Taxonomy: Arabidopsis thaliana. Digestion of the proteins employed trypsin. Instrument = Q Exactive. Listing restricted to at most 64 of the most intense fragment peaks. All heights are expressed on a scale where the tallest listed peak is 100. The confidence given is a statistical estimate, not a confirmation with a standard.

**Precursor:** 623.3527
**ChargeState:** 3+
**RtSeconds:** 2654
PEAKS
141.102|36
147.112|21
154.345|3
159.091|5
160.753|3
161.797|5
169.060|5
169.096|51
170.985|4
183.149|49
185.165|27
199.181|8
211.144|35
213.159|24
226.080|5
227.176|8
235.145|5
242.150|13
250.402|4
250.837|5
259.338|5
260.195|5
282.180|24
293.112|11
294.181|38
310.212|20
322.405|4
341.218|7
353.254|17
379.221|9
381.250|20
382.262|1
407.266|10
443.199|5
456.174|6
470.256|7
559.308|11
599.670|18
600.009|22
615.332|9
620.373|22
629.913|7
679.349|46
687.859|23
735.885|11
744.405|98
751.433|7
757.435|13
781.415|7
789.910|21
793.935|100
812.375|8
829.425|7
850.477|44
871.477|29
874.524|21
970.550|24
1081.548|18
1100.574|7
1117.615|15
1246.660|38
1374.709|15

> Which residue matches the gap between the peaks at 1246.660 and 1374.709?
Difference 128.049, in line with glutamine (Q) (residue mass 128.059).

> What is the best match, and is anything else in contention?
APIVLQEFVNHGGVIFK, near certain

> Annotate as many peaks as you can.
147.112 = y_1, 294.181 = y_2, 407.266 = y_3, 620.373 = y_6, 757.435 = y_7, 379.221 = y_7++, 871.477 = y_8, 970.550 = y_9, 1117.615 = y_10, 559.308 = y_10++, 1246.660 = y_11, 1374.709 = y_12, 687.859 = y_12++, 744.405 = y_13++, 793.935 = y_14++, 850.477 = y_15++, 599.670 = y_16+++, 169.096 = b_2, 282.180 = b_3, 381.250 = b_4, 751.433 = b_7, 1100.574 = y_10-NH3, 679.349 = y_12-NH3++, 735.885 = y_13-NH3++, 141.102 = a_2, 353.254 = a_4, 183.149 = int. PI-CO, 185.165 = int. IV-CO, 211.144 = int. PI, 213.159 = int. IV, 242.150 = int. LQ, 310.212 = int. PIV, 341.218 = int. VLQ, 600.009 = y_16+++ 13C